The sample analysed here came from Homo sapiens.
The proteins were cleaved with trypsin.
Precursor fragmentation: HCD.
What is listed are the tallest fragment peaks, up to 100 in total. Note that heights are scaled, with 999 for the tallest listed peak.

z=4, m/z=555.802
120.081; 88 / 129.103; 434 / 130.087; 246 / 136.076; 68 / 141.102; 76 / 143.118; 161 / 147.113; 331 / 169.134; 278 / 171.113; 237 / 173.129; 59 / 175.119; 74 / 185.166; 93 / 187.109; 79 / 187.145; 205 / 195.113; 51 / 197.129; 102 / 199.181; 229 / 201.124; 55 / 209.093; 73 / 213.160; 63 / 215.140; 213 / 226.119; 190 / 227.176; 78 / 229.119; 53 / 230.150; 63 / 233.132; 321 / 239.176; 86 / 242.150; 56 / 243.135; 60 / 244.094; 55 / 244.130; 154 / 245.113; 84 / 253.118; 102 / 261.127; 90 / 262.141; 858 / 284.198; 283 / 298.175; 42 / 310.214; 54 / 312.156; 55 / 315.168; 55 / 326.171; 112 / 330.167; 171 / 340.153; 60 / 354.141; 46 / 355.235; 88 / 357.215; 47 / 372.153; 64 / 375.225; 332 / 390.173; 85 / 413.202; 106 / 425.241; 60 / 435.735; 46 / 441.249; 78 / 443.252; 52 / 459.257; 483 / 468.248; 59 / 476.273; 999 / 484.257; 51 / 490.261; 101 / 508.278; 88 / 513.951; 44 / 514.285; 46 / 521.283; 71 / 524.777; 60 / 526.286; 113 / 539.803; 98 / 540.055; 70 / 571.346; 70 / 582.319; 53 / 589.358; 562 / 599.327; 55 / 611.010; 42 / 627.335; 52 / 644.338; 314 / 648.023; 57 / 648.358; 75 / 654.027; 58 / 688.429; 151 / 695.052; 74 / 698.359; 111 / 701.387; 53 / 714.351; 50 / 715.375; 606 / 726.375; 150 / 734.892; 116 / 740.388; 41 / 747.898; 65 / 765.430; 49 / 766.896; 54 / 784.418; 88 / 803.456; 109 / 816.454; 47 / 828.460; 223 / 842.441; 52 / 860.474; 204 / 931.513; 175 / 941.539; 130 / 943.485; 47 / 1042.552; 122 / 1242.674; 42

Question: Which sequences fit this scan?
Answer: {"M[Oxidation]IESLTKDKVQAGDVITIDK": "confident, 99%"}

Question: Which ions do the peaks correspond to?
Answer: 129.103 y1-H2O, 130.087 y1-NH3, 147.113 y1, 197.129 b2-CH4SO, 233.132 a2, 244.094 int(AGD), 244.130 y2-H2O, 245.113 y2-NH3, 261.127 b2, 262.141 y2, 312.156 int(IES-H2O), 326.171 b3-CH4SO, 330.167 int(IES), 357.215 y3-H2O, 372.153 b3-H2O, 375.225 y3, 390.173 b3, 413.202 b4-CH4SO, 443.252 int(IESL), 476.273 y4, 521.283 y10-H2O^2, 526.286 b5-CH4SO, 539.803 parent-CH4SO^4, 540.055 parent-CH4SO^4 13C, 571.346 y5-H2O, 582.319 b16^3, 589.358 y5, 611.010 y17^3, 627.335 b6-CH4SO, 654.027 y18^3, 688.429 y6, 701.387 y13^2, 765.430 y14^2, 766.896 b14^2, 803.456 y7, 860.474 y8, 931.513 y9, 1042.552 y10-NH3

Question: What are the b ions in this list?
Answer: b2, b3, b14 and b16.